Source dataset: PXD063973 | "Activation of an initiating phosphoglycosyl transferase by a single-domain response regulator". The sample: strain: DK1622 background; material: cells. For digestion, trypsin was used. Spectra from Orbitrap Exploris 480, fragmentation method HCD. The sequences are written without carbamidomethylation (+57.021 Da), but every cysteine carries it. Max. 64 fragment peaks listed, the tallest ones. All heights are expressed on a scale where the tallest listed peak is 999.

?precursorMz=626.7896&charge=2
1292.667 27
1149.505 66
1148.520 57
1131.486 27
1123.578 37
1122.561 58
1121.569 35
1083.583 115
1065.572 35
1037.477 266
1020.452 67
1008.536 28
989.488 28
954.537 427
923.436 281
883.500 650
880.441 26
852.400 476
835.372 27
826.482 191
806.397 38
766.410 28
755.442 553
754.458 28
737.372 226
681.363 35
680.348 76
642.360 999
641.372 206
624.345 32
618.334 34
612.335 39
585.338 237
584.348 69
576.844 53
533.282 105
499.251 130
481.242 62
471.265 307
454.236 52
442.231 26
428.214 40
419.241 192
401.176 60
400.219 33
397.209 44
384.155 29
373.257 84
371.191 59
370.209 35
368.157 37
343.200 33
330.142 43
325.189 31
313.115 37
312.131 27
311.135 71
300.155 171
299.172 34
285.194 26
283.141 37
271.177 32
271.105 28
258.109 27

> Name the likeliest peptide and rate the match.
NTNAN(+0.98)GFNPFR
Estimated probability: 0.99

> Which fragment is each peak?
312.131 -> b3-H2O, 313.115 -> b3-NH3, 330.142 -> b3, 384.155 -> b4-NH3, 401.176 -> b4, 419.241 -> y3, 533.282 -> y4, 680.348 -> y5, 737.372 -> y6, 835.372 -> y7-NH3, 852.400 -> y7, 923.436 -> y8, 1020.452 -> y9-NH3, 1037.477 -> y9

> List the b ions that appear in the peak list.
b3 and b4.

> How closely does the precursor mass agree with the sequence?
Referenced to the computed m/z of 626.7889, the error is +1.1 ppm.

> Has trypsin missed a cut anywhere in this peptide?
There are none.

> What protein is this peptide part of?
DUF1521 domain-containing protein (MXAN_2458, Q1D9J5), residues 328 to 338.